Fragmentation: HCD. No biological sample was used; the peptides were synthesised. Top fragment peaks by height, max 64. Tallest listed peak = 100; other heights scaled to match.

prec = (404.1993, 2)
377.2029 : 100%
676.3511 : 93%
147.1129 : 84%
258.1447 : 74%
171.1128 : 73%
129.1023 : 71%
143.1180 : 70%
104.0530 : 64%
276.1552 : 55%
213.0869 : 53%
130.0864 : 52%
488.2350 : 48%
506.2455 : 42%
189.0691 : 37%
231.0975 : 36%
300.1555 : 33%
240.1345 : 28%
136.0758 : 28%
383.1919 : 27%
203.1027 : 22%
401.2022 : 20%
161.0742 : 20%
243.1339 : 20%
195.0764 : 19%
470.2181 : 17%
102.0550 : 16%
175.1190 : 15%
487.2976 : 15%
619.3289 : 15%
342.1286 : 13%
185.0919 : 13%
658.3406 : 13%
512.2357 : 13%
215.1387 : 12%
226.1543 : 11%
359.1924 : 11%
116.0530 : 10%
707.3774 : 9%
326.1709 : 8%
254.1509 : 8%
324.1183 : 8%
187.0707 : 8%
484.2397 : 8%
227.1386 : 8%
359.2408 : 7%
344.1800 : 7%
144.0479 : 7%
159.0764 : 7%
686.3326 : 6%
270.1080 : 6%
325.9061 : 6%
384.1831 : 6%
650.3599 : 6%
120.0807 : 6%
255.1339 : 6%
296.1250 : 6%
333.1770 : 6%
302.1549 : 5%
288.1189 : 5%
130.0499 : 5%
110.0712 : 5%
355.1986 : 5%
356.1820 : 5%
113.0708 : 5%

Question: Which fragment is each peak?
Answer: [(147.11, "y1"), (276.16, "y2"), (377.20, "y3"), (506.25, "y4"), (619.33, "y5"), (676.35, "y6"), (189.07, "b2"), (302.15, "b3"), (129.10, "y1-H2O"), (130.09, "y1-NH3"), (258.14, "y2-H2O"), (359.19, "y3-H2O"), (488.24, "y4-H2O"), (658.34, "y6-H2O"), (161.07, "a2"), (143.12, "GL-CO internal"), (171.11, "GL internal"), (203.10, "ET-CO internal"), (213.09, "ET-H2O internal"), (215.14, "LE-CO internal"), (231.10, "ET internal"), (243.13, "LE internal"), (300.16, "GLE internal"), (326.17, "LET-H2O internal"), (344.18, "LET internal"), (401.20, "GLET internal"), (102.06, "Imm-E"), (104.05, "Imm-M")]

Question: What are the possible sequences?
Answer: MGLETEK [0.99]

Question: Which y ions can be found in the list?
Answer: y1, y2, y3, y4, y5 and y6.

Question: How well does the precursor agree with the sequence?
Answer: Calc. m/z 404.1995, error -0.4 ppm.

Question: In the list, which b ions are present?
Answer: b2 and b3.

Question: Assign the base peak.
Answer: Peak at m/z 377.2029, assigned y3: the last 3 residues (TEK), charge 1+.